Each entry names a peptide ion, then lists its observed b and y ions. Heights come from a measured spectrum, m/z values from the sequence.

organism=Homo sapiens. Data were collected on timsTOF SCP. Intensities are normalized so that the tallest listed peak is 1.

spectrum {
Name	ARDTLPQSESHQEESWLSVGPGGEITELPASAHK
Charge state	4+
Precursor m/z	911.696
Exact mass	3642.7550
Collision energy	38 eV
442.241 (0.08) [y_4]
477.256 (0.12) [y_9++]
533.798 (0.62) [y_10++]
610.331 (0.48) [y_6]
703.867 (1.00) [y_14++]
723.415 (0.40) [y_7]
732.378 (0.65) [y_15++]
782.416 (0.53) [b_7]
848.382 (0.45) [b_15++]
852.457 (0.39) [y_8]
953.505 (0.32) [y_9]
997.964 (0.71) [b_17++]
998.490 (0.52) [b_9]
1091.014 (0.68) [b_19++]
1119.525 (0.38) [b_20++]
1463.749 (0.06) [y_15]
}

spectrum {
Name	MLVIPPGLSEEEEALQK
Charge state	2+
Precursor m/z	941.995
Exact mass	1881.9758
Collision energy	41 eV
245.132 (0.29) [b_2]
344.200 (1.00) [b_3]
457.284 (0.47) [b_4]
459.293 (0.24) [y_4]
554.337 (0.36) [b_5]
708.411 (0.13) [b_7]
717.378 (0.43) [y_6]
821.495 (0.31) [b_8]
975.463 (0.18) [y_8]
1062.495 (0.24) [y_9]
1426.706 (0.21) [y_13]
}

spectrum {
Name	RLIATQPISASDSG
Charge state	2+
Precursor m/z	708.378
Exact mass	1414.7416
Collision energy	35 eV
436.167 (0.46) [y_5]
523.199 (0.21) [y_6]
555.361 (0.40) [b_5]
683.420 (1.00) [b_6]
733.336 (0.20) [y_8]
893.557 (0.44) [b_8]
980.589 (0.21) [b_9]
1253.685 (0.11) [b_12]
1340.717 (0.04) [b_13]
}